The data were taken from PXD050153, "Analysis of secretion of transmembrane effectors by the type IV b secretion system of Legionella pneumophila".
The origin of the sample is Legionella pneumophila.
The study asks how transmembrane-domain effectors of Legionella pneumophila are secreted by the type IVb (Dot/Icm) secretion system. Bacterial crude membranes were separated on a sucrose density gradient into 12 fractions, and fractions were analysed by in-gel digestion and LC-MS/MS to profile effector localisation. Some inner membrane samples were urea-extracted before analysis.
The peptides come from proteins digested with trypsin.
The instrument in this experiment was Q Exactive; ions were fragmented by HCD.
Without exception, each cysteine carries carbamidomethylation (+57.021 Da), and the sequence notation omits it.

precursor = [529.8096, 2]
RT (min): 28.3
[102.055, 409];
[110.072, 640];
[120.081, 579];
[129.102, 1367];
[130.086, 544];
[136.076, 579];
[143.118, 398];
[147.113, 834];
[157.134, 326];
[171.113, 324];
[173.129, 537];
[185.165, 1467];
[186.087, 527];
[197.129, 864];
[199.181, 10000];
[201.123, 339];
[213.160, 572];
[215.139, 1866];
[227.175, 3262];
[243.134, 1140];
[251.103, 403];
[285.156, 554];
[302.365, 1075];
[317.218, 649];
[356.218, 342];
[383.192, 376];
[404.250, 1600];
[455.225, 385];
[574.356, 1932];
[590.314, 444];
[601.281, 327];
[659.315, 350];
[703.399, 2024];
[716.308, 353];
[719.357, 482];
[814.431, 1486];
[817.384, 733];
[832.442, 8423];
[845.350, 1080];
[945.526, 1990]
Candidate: LLEEGLSGIK
Estimated probability: 99%
Lower-ranked matches: none
PTMs: none
Molecular formula: C47H83N11O16
Precursor mass error: +2.6 ppm
Bonds covered: 7 of 9
Matched peaks:
- 199.181: a2
- 832.442: y8
- 227.175: b2
- 703.399: y7
- 945.526: y9
- 574.356: y6
- 215.139: int(LE-CO)
- 404.250: y4
- 814.431: y8-H2O
- 129.102: y1-H2O
- 243.134: int(LE)
- 147.113: y1
- 317.218: y3
- 130.086: y1-NH3
- 173.129: int(LS-CO)
- 102.055: immonium E
- 143.118: int(GL-CO)
- 356.218: b3
- 201.123: int(LS)
- 171.113: int(GL)